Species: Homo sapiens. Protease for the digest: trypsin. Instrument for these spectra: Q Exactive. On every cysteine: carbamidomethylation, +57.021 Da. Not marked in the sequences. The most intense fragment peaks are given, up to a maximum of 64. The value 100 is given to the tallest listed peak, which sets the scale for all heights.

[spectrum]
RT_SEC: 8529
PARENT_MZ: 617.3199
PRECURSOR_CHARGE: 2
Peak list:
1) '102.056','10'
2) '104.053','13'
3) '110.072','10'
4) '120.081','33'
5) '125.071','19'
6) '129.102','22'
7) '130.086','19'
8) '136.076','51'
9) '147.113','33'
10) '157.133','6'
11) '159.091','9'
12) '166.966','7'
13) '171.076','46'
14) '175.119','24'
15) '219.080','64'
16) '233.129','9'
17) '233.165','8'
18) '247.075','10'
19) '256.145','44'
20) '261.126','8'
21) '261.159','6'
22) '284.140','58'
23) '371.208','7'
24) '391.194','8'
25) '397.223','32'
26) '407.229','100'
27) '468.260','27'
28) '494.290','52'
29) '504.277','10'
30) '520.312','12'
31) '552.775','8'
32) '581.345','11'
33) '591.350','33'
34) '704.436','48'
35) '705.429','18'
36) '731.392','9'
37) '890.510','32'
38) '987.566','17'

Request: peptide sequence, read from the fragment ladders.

The precursor is at m/z 617.3199, its charge is 2+, and its neutral mass is 1232.625 Da.

Stepping through the y ions from the C-terminus, beginning from water plus a proton (19.018):
y1 147.113: +128.095 = K
y3 407.229: +260.116 = a gap, perhaps L/I + M(+15.99), or P + Y
y4 520.312: +113.083 = L/I
y5 591.350: +71.038 = A
y6 704.436: +113.086 = L/I
y7 890.510: +186.074 = W
y8 987.566: +97.056 = P
Delta (MH+ - last y): 246.07 = a gap, perhaps D + M

Together the steps give [gap 246.07]PWLAL[gap 260.116]K, with each open stretch written as its mass. I and L are not distinguished.

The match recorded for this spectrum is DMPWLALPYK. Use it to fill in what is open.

246.07: DM, 246.067 by calculation
260.116: PY, 260.116 by calculation
Whole peptide: calculated 1232.626 Da, measured 1232.625.

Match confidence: firm
What each peak is:
m/z 147.113: y(1)
m/z 407.229: y(3)
m/z 520.312: y(4)
m/z 591.350: y(5)
m/z 704.436: y(6)
m/z 890.510: y(7)
m/z 987.566: y(8)
m/z 494.290: y(8)++
m/z 247.075: b(2)
m/z 129.102: y(1)-H2O
m/z 130.086: y(1)-NH3
m/z 219.080: a(2)
m/z 233.129: internal PY-CO
m/z 256.145: internal PW-CO
m/z 261.126: internal PY
m/z 284.140: internal PW
m/z 371.208: internal WLA
m/z 397.223: internal PWL
m/z 468.260: internal PWLA
m/z 581.345: internal PWLAL
m/z 104.053: Imm-M
m/z 136.076: Imm-Y
m/z 159.091: Imm-W